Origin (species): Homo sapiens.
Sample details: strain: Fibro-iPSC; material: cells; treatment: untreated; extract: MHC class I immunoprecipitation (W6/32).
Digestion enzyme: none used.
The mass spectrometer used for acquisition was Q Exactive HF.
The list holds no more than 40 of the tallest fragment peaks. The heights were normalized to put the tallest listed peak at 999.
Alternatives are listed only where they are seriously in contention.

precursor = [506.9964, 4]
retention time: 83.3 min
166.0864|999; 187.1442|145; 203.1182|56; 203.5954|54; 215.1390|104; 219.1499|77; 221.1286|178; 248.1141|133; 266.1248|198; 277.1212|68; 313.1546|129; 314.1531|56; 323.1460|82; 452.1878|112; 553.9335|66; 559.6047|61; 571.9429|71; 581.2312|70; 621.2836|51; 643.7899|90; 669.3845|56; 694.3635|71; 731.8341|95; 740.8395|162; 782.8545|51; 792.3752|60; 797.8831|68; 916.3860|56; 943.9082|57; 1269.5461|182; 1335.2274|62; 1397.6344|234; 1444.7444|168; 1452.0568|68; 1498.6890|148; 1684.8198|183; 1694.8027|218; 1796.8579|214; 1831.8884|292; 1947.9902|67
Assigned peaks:
ion	m/z
y1 +F	166.0864
y2 +F	313.1546
y11++	694.3635
y12 +G	1444.7444
b3 +GAH	266.1248
b4 +G	323.1460
b5 +E	452.1878
b6 +E	581.2312
b12	1269.5461
b13 +K	1397.6344
b14 +T	1498.6890
y14-H2O	1684.8198
b3-H2O	248.1141
b14-H2O++	740.8395
b16-H2O	1694.8027
internal TL-CO	187.1442
internal TL	215.1390
Proposed peptide: GAHGEEGSARMWKTLTFF
Est. probability: 99%
PTMs: none
Monoisotopic mass: 2023.9574 Da
Precursor error: -0.5 ppm
Intensity explained: 63%
Backbone bonds with an ion: 10 of 17
Organism: Homo sapiens
Measured neutral mass: 2023.956 Da
Order not fixed by the main ion series: G1-H3, S8-W12, L15-T16